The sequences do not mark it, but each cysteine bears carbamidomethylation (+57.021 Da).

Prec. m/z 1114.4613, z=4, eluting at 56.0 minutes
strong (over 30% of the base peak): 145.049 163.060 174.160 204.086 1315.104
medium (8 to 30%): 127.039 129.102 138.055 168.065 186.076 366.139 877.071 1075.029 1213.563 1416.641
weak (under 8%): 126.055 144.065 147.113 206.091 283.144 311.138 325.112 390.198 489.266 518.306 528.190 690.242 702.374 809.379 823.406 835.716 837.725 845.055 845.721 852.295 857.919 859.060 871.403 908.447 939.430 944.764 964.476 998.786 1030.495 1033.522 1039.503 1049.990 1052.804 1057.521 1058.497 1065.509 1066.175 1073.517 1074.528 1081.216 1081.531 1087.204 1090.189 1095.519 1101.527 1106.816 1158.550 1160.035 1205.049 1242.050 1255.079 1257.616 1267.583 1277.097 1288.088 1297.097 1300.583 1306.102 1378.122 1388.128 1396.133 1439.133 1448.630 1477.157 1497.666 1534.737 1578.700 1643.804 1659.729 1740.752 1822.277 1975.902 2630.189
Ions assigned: 129.102 y1-H2O | 138.055 oxonium HexNAc fragment | 144.065 oxonium HexNAc fragment | 147.113 y1 | 168.065 oxonium HexNAc-2H2O | 186.076 oxonium HexNAc-H2O | 204.086 oxonium HexNAc | 283.144 a2 | 311.138 b2 | 366.139 oxonium HexHexNAc | 390.198 y4 | 489.266 y5 | 528.190 oxonium Hex2HexNAc | 702.374 y7 | 809.379 Y0^3 | 857.919 y17^2 | 877.071 Y1^3 | 908.447 y18^2 | 944.764 Y2^3 | 964.476 y9 | 998.786 Y3^3 | 1049.990 y21-NH3^2 | 1052.804 Y4^3 | 1058.497 y21^2 | 1101.527 y10 | 1106.816 Y5^3 | 1158.550 y11 | 1213.563 Y0^2 | 1257.616 y12 | 1315.104 Y1^2 | 1416.641 Y2^2 | 1497.666 Y3^2 | 1578.700 Y4^2 | 1643.804 y16 | 1659.729 Y5^2
Suggested sequence: YFGNETASAEVVGHFDNVVGADK carrying about 2029 Da of N-glycan of unsettled composition, probability 90%
Observed mass: 4453.816 Da

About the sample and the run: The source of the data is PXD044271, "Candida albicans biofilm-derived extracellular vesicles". Biological source: Candida albicans. Biofilm EVs (20 µg protein) lysed in SDS with sonication, TCA precipitated, SP3 bead cleanup, DTT/IAA, Trypsin/Lys-C digestion; nanoLC (PepMap C18) coupled to Q Exactive, data-dependent MS/MS, Mascot search against Swiss-Prot Fungi. The sample: strain: SC5314; material: biofilm-derived extracellular vesicles; medium: RPMI 1640 with HEPES; time: 48 h biofilm growth. Proteins were proteolysed with trypsin. Measured on Q Exactive HF.